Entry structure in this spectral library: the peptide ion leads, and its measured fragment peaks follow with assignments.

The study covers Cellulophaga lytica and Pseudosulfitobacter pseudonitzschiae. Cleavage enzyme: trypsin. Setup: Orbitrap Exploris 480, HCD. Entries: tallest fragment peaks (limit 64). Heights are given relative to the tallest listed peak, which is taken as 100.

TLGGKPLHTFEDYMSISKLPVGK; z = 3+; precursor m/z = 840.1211
129.10/100.0 <y1-H2O>
130.09/14.0 <y1-NH3>
136.08/42.4 <immonium Y>
147.11/30.5 <y1>
186.12/13.6 <y2-H2O>
187.14/87.8 <a2>
204.13/28.0 <y2>
215.14/27.7 <b2>
242.19/12.7 <int(KL)>
243.15/13.7 <int(GGK)>
260.20/27.8
400.26/89.4 <y4>
423.26/20.3
453.26/17.4 <b9 2+>
464.79/11.0 <y9 2+>
513.34/17.1 <y5>
524.31/15.9
591.33/12.5 <b11 2+>
610.82/14.7
611.84/10.7 <y11 2+>
619.83/14.3
625.36/13.6
648.83/50.7 <b12 2+>
697.39/8.8
716.37/19.9
728.47/35.1 <y7>
730.36/27.1 <b13 2+>
738.44/20.6
768.74/12.6 <y21 3+>
795.89/10.6 <b14 2+>
796.38/11.3 <b14 2+ M+1>
804.47/13.9 <b8>
823.43/14.9
830.40/19.1 <b15-H2O 2+>
830.93/23.7
831.44/58.0
834.12/14.0 <precursor-H2O 3+>
834.77/10.9
836.18/9.4
853.47/13.4
926.48/11.4 <y16 2+>
928.59/47.5 <y9>
941.47/24.9
982.51/35.3
1023.03/11.1 <y18-NH3 2+>
1031.54/32.9 <y18 2+>
1051.55/13.6 <b19-NH3 2+>
1054.56/10.5
1059.62/23.4 <y10>
1060.05/13.1 <b19 2+>
1060.56/24.0 <b19 2+ M+1>
1095.59/17.1 <y19 2+>
1152.62/38.0 <y21 2+>
1209.63/14.2
1222.68/11.6 <y11>
1238.64/12.5
1239.62/11.4
1256.65/14.1
1323.69/12.6
1419.71/14.1
1420.72/16.4
1437.73/23.9
1550.80/11.9
1551.83/9.8
Certainty: secure, 99%

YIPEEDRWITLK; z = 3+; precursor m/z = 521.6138
129.10/7.3 <y1-H2O>
130.09/5.6 <y1-NH3>
136.08/39.3 <immonium Y>
147.11/11.9 <y1>
187.14/1.1
199.11/3.3 <int(PE-CO)>
227.10/3.5 <int(PE)>
249.16/53.5 <a2>
260.20/5.4 <y2>
277.15/6.6 <b2>
356.15/1.2
361.24/5.1 <y3>
407.18/2.7
429.56/20.8 <y10 3+>
449.72/3.4
463.72/4.6
466.27/1.7 <y7 2+>
471.17/1.8 <int(PEED)>
492.24/1.6
500.24/1.2
505.24/8.7
506.58/1.1
514.25/8.1
530.79/5.6 <y8 2+>
556.79/1.5
570.79/2.0
595.32/8.1 <y9 2+>
625.83/1.6
627.27/1.5 <int(PEEDR)>
634.84/3.9 <y10-H2O 2+>
635.33/5.4 <y10-H2O 2+ M+1>
643.84/100.0 <y10 2+>
813.35/2.9 <int(PEEDRW)>
816.51/3.3 <y6>
898.44/2.9
926.43/7.0
930.43/1.1
931.53/1.9 <y7>
983.47/1.6
999.51/1.4
1009.48/6.7
1027.49/7.8
1043.54/1.3 <y8-NH3>
1060.58/4.7 <y8>
1112.57/3.2
1140.57/6.8
1158.59/1.9
1189.62/3.7 <y9>
Certainty: secure, 99%

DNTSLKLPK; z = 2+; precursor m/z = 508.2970
110.07/12.9
120.08/43.3
129.10/80.4 <y1-H2O>
130.09/9.3 <y1-NH3>
136.08/15.0
147.11/26.7 <y1>
175.12/25.2
185.06/19.8
185.17/14.2
202.08/12.2 <a2>
212.07/9.3 <b2-H2O>
213.05/13.7 <b2-NH3>
213.16/9.6
215.14/7.2
226.16/18.1 <y2-H2O>
230.08/48.4 <b2>
233.16/34.6
241.11/8.8
242.19/8.1 <int(LK)>
244.17/100.0 <y2>
269.11/37.0
285.12/9.4
331.12/12.4 <b3>
357.25/26.1 <y3>
359.24/15.5
384.75/12.8 <y7-H2O 2+>
393.76/21.5 <y7 2+>
400.15/13.8 <b4-H2O>
433.73/18.5
441.77/11.8 <y8-H2O 2+>
442.30/19.8 <int(SLKL)>
442.73/11.7
450.78/17.0 <y8 2+>
472.32/10.9
485.34/14.5 <y4>
488.28/10.4
490.78/13.8
499.28/25.8 <precursor-H2O 2+>
499.78/35.8 <precursor-NH3 2+>
510.24/19.2
513.23/16.2 <b5-H2O>
533.78/8.8
543.35/21.6
574.77/9.3
590.32/8.7
598.43/24.6 <y5>
600.38/7.4
617.32/19.7
631.31/23.6
646.35/18.5
685.46/58.2 <y6>
697.38/7.6
729.39/10.3
737.38/8.2
745.42/9.1
747.40/54.7
754.41/18.0 <b7-H2O>
755.40/14.2 <b7-NH3>
772.42/38.5 <b7>
786.51/50.3 <y7>
815.47/9.2
832.46/15.7
911.52/7.6
995.51/8.4
Certainty: probable, 90%

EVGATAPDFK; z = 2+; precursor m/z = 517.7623
101.07/11.4 <int(GA-CO)>
102.06/18.9 <a1>
104.05/17.9
110.07/16.0
120.08/15.8 <immonium F>
129.07/7.1 <int(GA)>
129.10/80.1 <y1-H2O>
136.08/25.1
145.10/28.2 <int(AT-CO)>
147.11/16.7 <y1>
155.08/6.5 <int(AT-H2O)>
173.09/25.5 <int(AT)>
175.12/22.7
183.11/43.8
201.09/7.8
201.12/100.0 <a2>
202.08/12.9
211.11/23.0 <b2-H2O>
212.10/9.5 <int(GAT-H2O)>
213.09/8.5 <int(PD)>
223.16/10.5
226.12/6.8
229.12/13.6 <b2>
230.11/9.4 <int(GAT)>
232.14/19.5
240.14/8.6
268.13/15.4 <b3-H2O>
276.17/9.8 <y2-H2O>
283.14/10.3
286.14/6.2 <b3>
289.11/8.2
294.18/44.6 <y2>
300.17/6.3
304.17/6.8
311.17/9.9
339.16/7.5 <b4-H2O>
360.16/8.4 <int(PDF)>
383.71/6.4
384.22/7.4
394.70/10.4 <y8-H2O 2+>
402.29/7.1
409.21/10.9
422.20/14.8
440.21/9.3
488.25/6.6 <y4-H2O>
500.28/13.7
506.26/98.0 <y4>
559.28/7.4 <y5-H2O>
577.30/39.2 <y5>
634.32/8.6
678.35/64.4 <y6>
719.38/9.3
720.38/9.5
722.38/10.0
749.38/12.3 <y7>
760.35/8.7
766.42/21.0
782.39/10.7
783.39/18.3
788.40/9.6 <y8-H2O>
799.45/13.9
802.37/15.2
806.41/97.7 <y8>
896.47/10.4
Certainty: secure, 99%

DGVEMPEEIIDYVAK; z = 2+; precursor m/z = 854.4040
120.08/8.2
129.10/5.6 <y1-H2O>
130.74/3.0
136.08/3.4 <immonium Y>
147.11/4.8 <y1>
173.06/3.9 <b2>
216.10/3.9
218.15/5.8 <y2>
227.10/3.7 <int(PE)>
229.12/6.3 <int(VE)>
233.10/2.7
244.13/8.6 <a3>
254.11/2.7 <b3-H2O>
272.12/32.9 <b3>
289.16/3.5
297.16/2.4
310.14/7.5
317.22/2.6 <y3>
356.15/7.9 <int(PEE)>
373.17/5.0 <a4>
383.16/3.2 <b4-H2O>
401.17/40.3 <b4>
439.18/8.7
456.21/5.3
469.23/9.1
480.28/8.5 <y4>
486.20/2.5
504.22/3.4 <a5>
514.20/2.5 <b5-H2O>
532.21/6.9 <b5>
549.33/5.3
578.31/3.5
582.31/3.4 <int(PEEII)>
588.81/26.8 <y10 2+>
595.31/10.6 <y5>
654.33/6.8 <y11 2+>
697.34/9.2 <int(PEEIID)>
708.39/9.1 <y6>
747.32/3.3
800.50/2.5
821.48/5.6 <y7>
832.41/3.8
846.39/2.4
860.41/7.9
908.45/3.2
931.49/2.5
950.52/8.1 <y8>
959.48/8.3
996.01/3.1
1030.53/4.5
1031.52/7.8
1032.04/4.8
1066.11/3.5
1079.56/7.4 <y9>
1097.66/5.2
1139.63/5.1
1158.60/2.7 <y10-H2O>
1167.12/2.5
1176.62/100.0 <y10>
1224.64/2.3
1307.66/17.8 <y11>
1382.81/2.7
1436.70/8.6 <y12>
1464.80/2.4
Certainty: probable, 90%

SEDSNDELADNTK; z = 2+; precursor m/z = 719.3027
112.55/14.6
129.10/17.7 <y1-H2O>
132.35/13.3
152.71/14.7
165.42/14.2
189.09/58.8 <a2>
217.08/37.6 <b2>
217.98/12.9
245.95/15.1
258.11/17.8
332.11/20.1 <b3>
337.06/14.8
362.21/25.8 <y3>
389.18/34.4
392.21/19.1
439.28/16.0
442.23/21.9
444.23/15.9
446.23/53.7
477.23/28.9 <y4>
505.30/34.2
533.26/26.5
535.25/100.0
537.29/14.3
548.27/62.7 <y5>
573.32/16.8
584.12/16.3
661.35/34.3 <y6>
701.40/46.7
702.32/43.4
790.39/26.0 <y7>
905.41/23.6 <y8>
1019.46/31.0 <y9>
1060.37/15.3
1106.51/35.2 <y10>
1203.54/17.1
1221.52/72.9 <y11>
1222.54/17.7
1241.63/18.5
Certainty: secure, 99%